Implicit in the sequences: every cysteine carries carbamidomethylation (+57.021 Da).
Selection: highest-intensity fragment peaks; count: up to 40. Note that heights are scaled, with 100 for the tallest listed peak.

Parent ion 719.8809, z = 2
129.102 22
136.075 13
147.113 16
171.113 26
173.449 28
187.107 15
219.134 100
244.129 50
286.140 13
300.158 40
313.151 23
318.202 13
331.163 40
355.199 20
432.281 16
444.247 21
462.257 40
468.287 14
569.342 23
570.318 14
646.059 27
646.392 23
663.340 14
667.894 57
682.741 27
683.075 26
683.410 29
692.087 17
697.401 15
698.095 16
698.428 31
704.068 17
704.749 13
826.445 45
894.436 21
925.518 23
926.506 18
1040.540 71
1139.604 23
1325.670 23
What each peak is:
* 147.11 = y1
* 432.28 = y4
* 569.34 = y5
* 697.40 = y6
* 826.45 = y7
* 925.52 = y8
* 1040.54 = y9
* 1139.60 = y10
* 570.32 = y10 2+
* 1325.67 = y12
* 663.34 = y12 2+
* 171.11 = b2
* 300.16 = b3
* 129.10 = y1-H2O
* 286.14 = internal GEV
Peptide call: IGEVDVEQHTLAK
Assignment confidence: 99%
Modified residues: none | Formula: C62H103N17O22 | Monoisotopic mass: 1437.7464 Da | Error: +0.6 ppm | Explained intensity: 36% | Bonds covered: 10 of 12 | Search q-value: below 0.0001 | Species: Homo sapiens | Order not shown by the fragments: T10-A12

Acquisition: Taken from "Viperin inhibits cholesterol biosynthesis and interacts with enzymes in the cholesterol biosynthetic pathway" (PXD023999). The biological source of the sample is Homo sapiens. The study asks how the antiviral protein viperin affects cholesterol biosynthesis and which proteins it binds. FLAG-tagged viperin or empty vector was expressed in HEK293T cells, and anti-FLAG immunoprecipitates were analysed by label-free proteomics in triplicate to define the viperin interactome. The digesting enzyme was trypsin. Instrument: Orbitrap Fusion; fragmentation: HCD.